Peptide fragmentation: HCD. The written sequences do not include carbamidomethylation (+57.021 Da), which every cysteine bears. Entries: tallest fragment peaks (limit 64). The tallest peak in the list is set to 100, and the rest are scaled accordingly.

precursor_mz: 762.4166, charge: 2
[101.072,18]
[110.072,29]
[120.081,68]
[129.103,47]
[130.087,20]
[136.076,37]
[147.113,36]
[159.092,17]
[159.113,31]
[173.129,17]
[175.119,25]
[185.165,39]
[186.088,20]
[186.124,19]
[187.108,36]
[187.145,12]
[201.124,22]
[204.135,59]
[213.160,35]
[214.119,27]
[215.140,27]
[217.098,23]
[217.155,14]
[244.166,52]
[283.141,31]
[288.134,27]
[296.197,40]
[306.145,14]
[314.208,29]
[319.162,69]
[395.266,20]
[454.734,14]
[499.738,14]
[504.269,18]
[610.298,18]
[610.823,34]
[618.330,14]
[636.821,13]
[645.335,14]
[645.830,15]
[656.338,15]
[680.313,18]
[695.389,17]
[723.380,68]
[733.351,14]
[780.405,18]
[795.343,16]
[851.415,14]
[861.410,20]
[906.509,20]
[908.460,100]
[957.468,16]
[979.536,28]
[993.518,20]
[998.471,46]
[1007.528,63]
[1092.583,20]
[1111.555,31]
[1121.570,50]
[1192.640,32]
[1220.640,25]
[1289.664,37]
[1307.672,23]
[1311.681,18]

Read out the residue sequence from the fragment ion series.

The uncharged mass of the precursor at m/z 762.4166 (2+) is 1522.819 Da.

y ions: C-terminus first, starting mass water plus a proton (19.018):
y1 147.113: +128.095 = K
y2 204.135: +57.022 = G
y3 319.162: +115.027 = possibly D
y5 618.330: +299.168 = tentatively L/I + W, order unknown
y6 733.351: +115.021 = D
y7 861.410: +128.059 = Q
y8 998.471: +137.061 = H
y9 1111.555: +113.084 = L/I
y11 1311.681: +200.126 = tentatively L/I + S, or T + V, order unknown
Subtract the last y ion from the whole peptide (MH+): 212.14 = tentatively L/I + V, order unknown

b series | from N-terminus | start H+ (1.007):
b2 213.160: +212.153 = tentatively L/I + V, order unknown
b3 314.208: +101.048 = T
b? 906.509: +592.301 = an unresolved gap
b? 1092.583: +186.074 = W

From b 314.208, y 1111.555 and the neutral mass: 99.07 = V
From b 1092.583, y 319.162 and the neutral mass: 113.09 = L/I

Putting the steps together: <gap 212.153>TVLHQDWL<gap 115.027>GK. This is not a full sequence. L = Leu or Ile.

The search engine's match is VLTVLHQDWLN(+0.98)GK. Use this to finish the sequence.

VL accounts for the 212.153 gap (calc. 212.152).
N(+0.98) accounts for the 115.027 gap (calc. 115.027).
The peptide's calculated mass is 1522.814 Da.

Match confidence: confident, 99%
Peak assignments:
| m/z | ion |
|---|---|
| 101.072 | imm Q |
| 110.072 | imm H |
| 129.103 | y1-18 |
| 130.087 | y1-17 |
| 147.113 | y1 |
| 159.092 | imm W |
| 185.165 | a2 |
| 186.124 | y2-18 |
| 187.108 | y2-17 |
| 204.135 | y2 |
| 213.160 | b2 |
| 296.197 | b3-18 |
| 314.208 | b3 |
| 319.162 | y3 |
| 395.266 | b4-18 |
| 499.738 | y8(2+) |
| 618.330 | y5 |
| 656.338 | y11(2+) |
| 733.351 | y6 |
| 861.410 | y7 |
| 906.509 | b8 |
| 998.471 | y8 |
| 1092.583 | b9 |
| 1111.555 | y9 |
| 1311.681 | y11 |